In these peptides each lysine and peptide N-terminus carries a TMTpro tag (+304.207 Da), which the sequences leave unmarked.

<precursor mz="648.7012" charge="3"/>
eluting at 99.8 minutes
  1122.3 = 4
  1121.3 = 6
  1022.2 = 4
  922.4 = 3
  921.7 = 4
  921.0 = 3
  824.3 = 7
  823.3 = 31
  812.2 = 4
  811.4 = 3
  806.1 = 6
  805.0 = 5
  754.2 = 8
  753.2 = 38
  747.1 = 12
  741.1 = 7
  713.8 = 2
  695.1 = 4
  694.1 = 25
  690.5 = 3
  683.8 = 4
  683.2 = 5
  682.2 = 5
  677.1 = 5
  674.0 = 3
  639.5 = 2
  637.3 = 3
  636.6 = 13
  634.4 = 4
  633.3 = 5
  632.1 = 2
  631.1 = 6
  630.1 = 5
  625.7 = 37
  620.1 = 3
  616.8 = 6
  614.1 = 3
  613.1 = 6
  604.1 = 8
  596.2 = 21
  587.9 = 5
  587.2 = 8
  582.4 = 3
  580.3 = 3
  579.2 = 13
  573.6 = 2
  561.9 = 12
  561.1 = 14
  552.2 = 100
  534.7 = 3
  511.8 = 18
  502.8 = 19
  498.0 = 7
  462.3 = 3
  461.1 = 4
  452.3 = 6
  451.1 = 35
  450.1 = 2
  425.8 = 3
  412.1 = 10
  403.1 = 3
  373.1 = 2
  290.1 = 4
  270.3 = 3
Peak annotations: 552.2 b(8)-H2O++; 753.2 b(4)+; 625.7 b(9)++; 451.1 y(1)+; 823.3 y(4)+; 694.1 y(3)+; 596.2 y(8)++; 502.8 b(7)-H2O++; 511.8 b(7)++; 561.1 b(8)++ or y(2)-H2O+; 579.2 y(2)+; 747.1 b(11)++; 412.1 y(4)++; 754.2 b(4)+ iso1; 824.3 y(4)+ iso1; 683.2 b(10)++; 682.2 b(3)+; 695.1 y(3)+ iso1; 461.1 b(6)++; 922.4 y(5)+; 580.3 y(2)+ iso1
Shortlist:
1) TIYAPATVEDQK (confidence 99%)
Modified residues: only the fixed ones; Chemical formula: C75[13C]14H144N16[15N]4O27; Precursor error: -2.2 ppm; Share of listed intensity explained: 68%; Bond coverage: 8 of 11; Neutral mass: 1943.082 Da; Order taken from the database: T1-Y3, P5-A6

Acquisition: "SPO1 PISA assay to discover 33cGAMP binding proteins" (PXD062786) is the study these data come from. Organism of origin: Bacillus phage SPO1. Experimental condition: material: phage-infected cell lysate; extract: soluble protein after heat treatment (PISA); multiplexed conditions: buffer control, 3′3′-cGAMP 200 µM, 3′3′-cGG 200 µM; heat gradient 48–58 °C. Proteins were proteolysed with trypsin. MS instrument: Orbitrap Eclipse | fragmentation: CID. Fragments were measured at unit resolution, so match them within 0.5 m/z.